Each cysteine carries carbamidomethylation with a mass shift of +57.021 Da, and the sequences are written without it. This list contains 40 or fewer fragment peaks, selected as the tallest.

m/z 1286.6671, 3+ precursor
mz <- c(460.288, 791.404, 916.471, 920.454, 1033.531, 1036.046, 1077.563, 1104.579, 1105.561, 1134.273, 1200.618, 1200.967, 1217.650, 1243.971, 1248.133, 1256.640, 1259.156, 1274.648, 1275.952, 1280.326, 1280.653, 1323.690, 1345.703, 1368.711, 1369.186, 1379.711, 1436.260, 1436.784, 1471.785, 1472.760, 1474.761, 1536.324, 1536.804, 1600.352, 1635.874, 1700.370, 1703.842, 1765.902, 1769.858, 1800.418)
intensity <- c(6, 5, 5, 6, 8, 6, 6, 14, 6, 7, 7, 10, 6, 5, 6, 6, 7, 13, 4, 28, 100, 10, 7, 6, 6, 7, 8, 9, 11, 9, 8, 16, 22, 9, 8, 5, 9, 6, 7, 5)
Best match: QEAEEAKEALLQASRDQKKTQEQLALEMAELTAR selected as M+1
Conf.: strong, 90%
Alternative assignments: none found
PTMs: none
Elemental formula: C161H274N48O59S
Matched intensity: 75%
Protein: Moesin (MSN, P26038)
Position in protein: 394-427
Taxon: Homo sapiens
Observed mass: 3856.979 Da (M+1 peak)
Order not shown by the fragments: Q1-E2, A3-E4, L11-Q12, A13-D16, Q17-K18, T20-Q21, M28-E30, L31-R34
Peak annotations: 460.288 -> y4; 791.404 -> y7; 916.471 -> y16^2+; 920.454 -> y8; 1033.531 -> y9; 1036.046 -> y18-NH3^2+; 1077.563 -> b19^2+; 1104.579 -> y10; 1200.618 -> y11-NH3; 1217.650 -> y11; 1248.133 -> b22-NH3^2+; 1256.640 -> b22^2+; 1259.156 -> y22^2+; 1280.326 -> precursor-H2O^3+; 1280.653 -> precursor-NH3^3+; 1345.703 -> y12; 1368.711 -> b24-NH3^2+; 1379.711 -> y24^2+; 1436.260 -> y25^2+; 1471.785 -> y26^2+; 1474.761 -> y13; 1536.324 -> y27^2+; 1600.352 -> y28^2+; 1635.874 -> y29^2+; 1700.370 -> y30^2+; 1703.842 -> y15; 1769.858 -> b16; 1800.418 -> y32^2+

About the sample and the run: The sample comes from Homo sapiens. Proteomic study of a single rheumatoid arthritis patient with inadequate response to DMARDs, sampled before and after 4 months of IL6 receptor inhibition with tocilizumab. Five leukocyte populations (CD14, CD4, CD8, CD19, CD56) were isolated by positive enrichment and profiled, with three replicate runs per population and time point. The sample: clinical group: rheumatoid arthritis; material: CD14+ monocytes; method: LC-MS/MS Q Exactive. The proteins underwent trypsin digestion. Fragmentation: HCD.